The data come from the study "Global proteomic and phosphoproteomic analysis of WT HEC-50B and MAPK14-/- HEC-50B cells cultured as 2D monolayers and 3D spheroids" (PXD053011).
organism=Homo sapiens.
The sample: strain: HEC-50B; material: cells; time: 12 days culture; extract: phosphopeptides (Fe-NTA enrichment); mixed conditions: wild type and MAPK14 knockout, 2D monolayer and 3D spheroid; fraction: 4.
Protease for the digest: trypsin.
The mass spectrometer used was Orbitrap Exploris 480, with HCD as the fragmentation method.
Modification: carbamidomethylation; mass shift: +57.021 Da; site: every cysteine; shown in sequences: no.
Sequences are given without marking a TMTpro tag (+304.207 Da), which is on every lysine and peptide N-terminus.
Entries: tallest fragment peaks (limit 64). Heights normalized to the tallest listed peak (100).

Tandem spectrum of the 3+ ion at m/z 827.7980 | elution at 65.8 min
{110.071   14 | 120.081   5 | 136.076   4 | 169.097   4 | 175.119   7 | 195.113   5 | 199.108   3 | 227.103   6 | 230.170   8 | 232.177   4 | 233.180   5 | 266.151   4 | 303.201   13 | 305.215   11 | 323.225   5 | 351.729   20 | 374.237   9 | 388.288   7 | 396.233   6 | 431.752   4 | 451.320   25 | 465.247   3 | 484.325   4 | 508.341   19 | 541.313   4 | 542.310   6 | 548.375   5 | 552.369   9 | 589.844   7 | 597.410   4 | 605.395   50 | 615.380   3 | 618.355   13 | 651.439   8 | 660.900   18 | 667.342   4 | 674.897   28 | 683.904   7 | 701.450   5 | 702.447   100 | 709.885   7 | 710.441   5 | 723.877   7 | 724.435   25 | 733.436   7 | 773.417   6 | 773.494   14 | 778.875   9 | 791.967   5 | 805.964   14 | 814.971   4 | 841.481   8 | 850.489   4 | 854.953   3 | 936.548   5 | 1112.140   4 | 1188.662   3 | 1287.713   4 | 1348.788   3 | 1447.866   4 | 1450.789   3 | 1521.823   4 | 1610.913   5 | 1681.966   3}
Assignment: S(+79.97)GKWEGLVYAPPGK
Reliability: 99%
Precursor mass error: +2.9 ppm
Intensity explained: 62%
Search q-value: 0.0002
Source protein: Thyroid hormone receptor-associated protein 3 (THRAP3, Q9Y2W1)
Residues: 468-481
Taxon: Homo sapiens
Matched peaks:
{110.071   14 = unknown | 120.081   5 = unknown | 136.076   4 = immonium Y | 169.097   4 = internal AP | 175.119   7 = unknown | 195.113   5 = internal PP | 199.108   3 = unknown | 227.103   6 = unknown | 230.170   8 = unknown | 232.177   4 = unknown | 233.180   5 = unknown | 266.151   4 = internal APP | 303.201   13 = y3++ | 305.215   11 = intact tag | 323.225   5 = unknown | 351.729   20 = y4++ | 374.237   9 = unknown | 388.288   7 = unknown | 396.233   6 = unknown | 431.752   4 = unknown | 451.320   25 = y1 | 465.247   3 = unknown | 484.325   4 = unknown | 508.341   19 = y2 | 541.313   4 = unknown | 542.310   6 = unknown | 548.375   5 = unknown | 552.369   9 = unknown | 589.844   7 = b5-H3PO4++ | 597.410   4 = unknown | 605.395   50 = y3 | 615.380   3 = unknown | 618.355   13 = b6-H3PO4++ | 651.439   8 = unknown | 660.900   18 = unknown | 667.342   4 = b6++ | 674.897   28 = b7-H3PO4++ | 683.904   7 = unknown | 701.450   5 = unknown | 702.447   100 = y4 | 709.885   7 = unknown | 710.441   5 = unknown | 723.877   7 = unknown | 724.435   25 = b8-H3PO4++ | 733.436   7 = unknown | 773.417   6 = b8++ | 773.494   14 = unknown | 778.875   9 = unknown | 791.967   5 = unknown | 805.964   14 = b9-H3PO4++ | 814.971   4 = unknown | 841.481   8 = b10-H3PO4++ | 850.489   4 = unknown | 854.953   3 = b9++ | 936.548   5 = y6 | 1112.140   4 = unknown | 1188.662   3 = unknown | 1287.713   4 = unknown | 1348.788   3 = b7-H3PO4 | 1447.866   4 = b8-H3PO4 | 1450.789   3 = unknown | 1521.823   4 = unknown | 1610.913   5 = b9-H3PO4 | 1681.966   3 = b10-H3PO4}